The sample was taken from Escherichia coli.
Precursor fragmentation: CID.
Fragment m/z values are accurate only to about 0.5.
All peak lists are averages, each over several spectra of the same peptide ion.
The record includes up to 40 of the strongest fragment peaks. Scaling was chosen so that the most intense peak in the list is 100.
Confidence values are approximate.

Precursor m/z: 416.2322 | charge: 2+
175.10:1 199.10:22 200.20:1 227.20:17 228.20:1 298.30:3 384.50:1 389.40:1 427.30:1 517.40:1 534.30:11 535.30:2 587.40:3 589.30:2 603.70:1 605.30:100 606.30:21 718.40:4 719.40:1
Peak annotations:
ion	m/z
y1 +R	175.10
y4 +ETE	534.30
y5 +A	605.30
y6 +L	718.40
b2 +LL	227.20
b3 +A	298.30
b4 +E	427.30
y5-H2O	587.40
a2	199.10
y4 iso1	535.30
y5 iso1	606.30
y6 iso1	719.40
Match: LLAETER - 99%
Modifications: none
Chemical formula: C35H62N10O13
Calculated monoisotopic mass: 830.4498 Da
Share of listed intensity explained: 96%
Cleavages seen: 5 of 6
Stretches of unproven order: T5-E6